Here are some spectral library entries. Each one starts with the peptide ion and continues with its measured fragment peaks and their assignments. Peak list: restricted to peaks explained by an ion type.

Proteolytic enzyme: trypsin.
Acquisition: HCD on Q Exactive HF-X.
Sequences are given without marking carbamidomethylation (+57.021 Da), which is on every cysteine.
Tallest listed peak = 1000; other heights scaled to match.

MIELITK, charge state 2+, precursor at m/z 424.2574
[102.057,43] E immonium,
[104.055,352] M immonium,
[129.104,208] y1-H2O,
[130.088,113] y1-NH3,
[147.115,270] y1,
[217.140,1000] a2,
[230.153,60] y2-H2O,
[245.133,273] b2,
[248.164,311] y2,
[356.165,50] b3-H2O,
[356.222,161] int IEL,
[361.249,124] y3,
[374.178,61] b3,
[457.269,29] int ELIT,
[474.335,113] y4,
[487.260,51] b4,
[585.368,94] y5-H2O,
[603.379,520] y5,
[716.464,300] y6
Confidence: 95%

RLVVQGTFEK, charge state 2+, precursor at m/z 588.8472
[102.057,157] E immonium,
[120.083,505] F immonium,
[129.104,928] y1-H2O,
[130.088,425] y1-NH3,
[147.115,970] y1,
[258.148,1000] y2-H2O,
[276.159,464] y2,
[306.148,102] int GTF,
[327.207,121] int VVQ,
[423.230,107] y3,
[442.272,223] b8-H2O++,
[579.839,293] prec-H2O++,
[596.394,136] b5,
[754.470,279] b7,
[873.538,125] a8,
[901.539,241] b8,
[1002.582,119] y9-H2O,
[1030.580,389] b9
Confidence: 99%

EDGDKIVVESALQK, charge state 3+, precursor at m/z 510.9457
[101.073,138] Q immonium,
[102.057,368] a1,
[129.104,1000] y1-H2O,
[130.088,296] y1-NH3,
[147.115,548] y1,
[227.069,155] b2-H2O,
[257.164,138] y2-H2O,
[258.147,264] y2-NH3,
[275.176,258] y2,
[388.261,239] y3,
[459.294,155] y4,
[527.216,139] b5-H2O,
[546.332,575] y5,
[640.302,612] b6-H2O,
[657.364,214] y6-H2O,
[675.376,676] y6,
[739.371,622] b7-H2O,
[757.386,143] b7,
[774.446,350] y7,
[873.519,145] y8
Confidence: 99%

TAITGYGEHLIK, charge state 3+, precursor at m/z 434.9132
[102.057,53] E immonium,
[110.073,79] H immonium,
[129.104,217] y1-H2O,
[130.088,132] y1-NH3,
[136.078,734] Y immonium,
[145.099,505] a2,
[147.115,280] y1,
[155.083,51] b2-H2O,
[173.095,269] b2,
[187.147,1000] y3++,
[260.200,54] y2,
[430.244,74] y7++,
[458.754,70] y8++,
[509.279,114] y9++,
[510.351,49] y4,
[696.413,161] y6,
[859.478,69] y7,
[916.501,157] y8,
[1017.550,114] y9
Confidence: 99%

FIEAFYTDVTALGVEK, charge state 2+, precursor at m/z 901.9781
[120.082,583] F immonium,
[129.104,85] y1-H2O,
[130.088,110] y1-NH3,
[136.077,177] Y immonium,
[201.090,95] int EA,
[233.168,1000] a2,
[261.163,666] b2,
[314.176,104] int IEA,
[348.160,176] int EAF,
[390.207,351] b3,
[432.251,251] y4,
[461.245,323] b4,
[545.338,180] y5,
[616.377,144] y6,
[717.424,203] y7,
[771.385,104] b6,
[816.497,129] y8,
[931.525,216] y9,
[1032.570,471] y10,
[1195.635,568] y11,
[1342.708,305] y12,
[1413.740,182] y13,
[1542.792,202] y14
Confidence: 99%